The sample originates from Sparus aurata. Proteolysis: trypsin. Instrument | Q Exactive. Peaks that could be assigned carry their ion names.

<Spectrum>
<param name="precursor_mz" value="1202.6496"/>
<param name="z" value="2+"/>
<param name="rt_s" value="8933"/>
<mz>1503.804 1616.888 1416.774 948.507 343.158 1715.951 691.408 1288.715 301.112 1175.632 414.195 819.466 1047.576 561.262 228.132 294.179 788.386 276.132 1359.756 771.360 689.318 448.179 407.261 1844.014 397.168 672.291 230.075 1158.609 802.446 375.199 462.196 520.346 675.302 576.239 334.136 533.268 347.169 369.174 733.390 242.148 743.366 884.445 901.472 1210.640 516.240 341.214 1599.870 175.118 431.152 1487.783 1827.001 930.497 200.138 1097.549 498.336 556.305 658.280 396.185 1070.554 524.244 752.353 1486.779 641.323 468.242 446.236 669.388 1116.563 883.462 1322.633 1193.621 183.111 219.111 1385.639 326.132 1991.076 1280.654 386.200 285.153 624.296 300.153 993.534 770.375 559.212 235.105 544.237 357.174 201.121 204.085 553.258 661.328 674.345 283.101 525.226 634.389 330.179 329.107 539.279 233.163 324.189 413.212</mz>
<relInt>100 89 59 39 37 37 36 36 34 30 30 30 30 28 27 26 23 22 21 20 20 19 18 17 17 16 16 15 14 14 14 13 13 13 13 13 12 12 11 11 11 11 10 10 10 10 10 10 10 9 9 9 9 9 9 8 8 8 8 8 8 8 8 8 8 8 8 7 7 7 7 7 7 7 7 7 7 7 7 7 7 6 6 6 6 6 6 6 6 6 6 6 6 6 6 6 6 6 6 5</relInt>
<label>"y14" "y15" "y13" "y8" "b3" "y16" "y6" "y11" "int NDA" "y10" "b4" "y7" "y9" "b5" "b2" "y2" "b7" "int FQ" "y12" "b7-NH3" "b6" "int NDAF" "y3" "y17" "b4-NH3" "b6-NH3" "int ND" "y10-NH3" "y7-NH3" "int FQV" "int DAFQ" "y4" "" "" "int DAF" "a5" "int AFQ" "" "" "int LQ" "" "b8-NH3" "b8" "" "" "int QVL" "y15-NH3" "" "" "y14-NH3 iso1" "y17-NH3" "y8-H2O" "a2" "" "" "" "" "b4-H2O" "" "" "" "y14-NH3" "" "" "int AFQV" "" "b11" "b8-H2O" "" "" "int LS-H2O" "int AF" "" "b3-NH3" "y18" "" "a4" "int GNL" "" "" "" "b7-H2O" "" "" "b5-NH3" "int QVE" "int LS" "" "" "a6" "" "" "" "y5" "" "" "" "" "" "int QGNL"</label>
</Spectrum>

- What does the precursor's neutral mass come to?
  2403.285 Da, where the mass equals 2 times (m/z − 1.00728).

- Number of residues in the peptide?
  22 residues long.

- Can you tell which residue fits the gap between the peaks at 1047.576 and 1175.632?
  The spacing comes out at 128.056. That corresponds to glutamine (Q), residue mass 128.059.

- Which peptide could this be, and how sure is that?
  LNDAFQVLSGALQVEQGNLLFK - 0.98

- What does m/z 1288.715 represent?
  It is y11 at m/z 1288.715: the last 11 residues (LQVEQGNLLFK), charge 1+.

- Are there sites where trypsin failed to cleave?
  No missed sites.

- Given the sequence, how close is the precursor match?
  m/z (calc) = 1202.6472; error = +2.0 ppm.

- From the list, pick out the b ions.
  b2, b3, b4, b5, b6, b7, b8 and b11.